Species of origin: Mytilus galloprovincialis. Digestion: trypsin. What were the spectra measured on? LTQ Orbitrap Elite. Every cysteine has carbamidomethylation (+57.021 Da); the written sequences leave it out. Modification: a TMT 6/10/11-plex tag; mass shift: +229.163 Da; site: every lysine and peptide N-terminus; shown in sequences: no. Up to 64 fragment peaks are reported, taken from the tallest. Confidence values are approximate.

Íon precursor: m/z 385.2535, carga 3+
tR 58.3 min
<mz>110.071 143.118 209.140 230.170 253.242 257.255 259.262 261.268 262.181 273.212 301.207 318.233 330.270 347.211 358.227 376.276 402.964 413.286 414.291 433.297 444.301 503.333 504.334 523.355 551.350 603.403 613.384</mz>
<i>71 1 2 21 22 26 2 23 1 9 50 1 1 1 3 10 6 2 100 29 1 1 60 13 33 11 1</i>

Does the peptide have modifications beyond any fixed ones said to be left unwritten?
No, none.

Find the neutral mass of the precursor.
1152.739 Da = 3 × (m/z − 1.00728).

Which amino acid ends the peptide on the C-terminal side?
K (lysine).

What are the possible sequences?
AIHVAGK (confidence 0.99)

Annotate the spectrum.
y1 376.276
y2 433.297
y3 504.334
y4 603.403
b1 301.207
b2 414.291
b3 551.350
a1 273.212
a3 523.355
imm. H 110.071
tag ion 230.170

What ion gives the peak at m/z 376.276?
The peak at m/z 376.276 comes from y1, that is, the last residue (K), charge 1+.

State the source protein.
DZIP3-like HEPN domain-containing protein (MGAL_10B066316, A0A8B6G8P4), residues 296 to 302; it is shared, with other genes numbering 1.

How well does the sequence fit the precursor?
The theoretical value, m/z 385.2534, yields a relative error of +0.2 ppm.